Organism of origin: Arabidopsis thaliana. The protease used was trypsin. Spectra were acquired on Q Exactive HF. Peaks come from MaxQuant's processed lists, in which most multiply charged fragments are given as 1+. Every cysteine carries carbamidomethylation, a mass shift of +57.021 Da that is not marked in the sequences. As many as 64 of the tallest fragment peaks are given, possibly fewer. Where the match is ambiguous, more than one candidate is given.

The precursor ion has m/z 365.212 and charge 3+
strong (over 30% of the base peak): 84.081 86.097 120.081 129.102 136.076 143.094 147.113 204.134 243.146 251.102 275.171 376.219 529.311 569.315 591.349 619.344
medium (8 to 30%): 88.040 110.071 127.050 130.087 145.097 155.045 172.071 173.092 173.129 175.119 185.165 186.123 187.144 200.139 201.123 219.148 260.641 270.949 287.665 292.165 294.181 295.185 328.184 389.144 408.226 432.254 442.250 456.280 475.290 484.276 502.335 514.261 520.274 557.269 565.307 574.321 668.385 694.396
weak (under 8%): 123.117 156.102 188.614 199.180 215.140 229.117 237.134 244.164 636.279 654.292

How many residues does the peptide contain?
A total of 10 residues.

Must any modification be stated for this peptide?
No.

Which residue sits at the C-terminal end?
Lysine [K].

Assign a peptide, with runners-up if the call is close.
YKLDVVTAGK [0.99]

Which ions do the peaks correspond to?
84.081 -> immonium K-NH3, 86.097 -> immonium L/I, 88.040 -> immonium D, 129.102 -> y1-H2O, 130.087 -> y1-NH3, 136.076 -> immonium Y, 147.113 -> y1, 186.123 -> y2-H2O, 188.614 -> y4^2, 204.134 -> y2, 260.641 -> b4^2, 275.171 -> y3, 292.165 -> b2, 328.184 -> int. LDV, 376.219 -> y4, 456.280 -> int. KLDV, 475.290 -> y5, 520.274 -> b4, 591.349 -> a5, 619.344 -> b5

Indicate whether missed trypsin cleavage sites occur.
Missed sites: 1, after K2.

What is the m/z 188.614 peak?
The signal at m/z 188.614 corresponds to y4^2, namely the last 4 residues (TAGK), charge 2+.

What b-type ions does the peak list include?
b2, b4 and b5.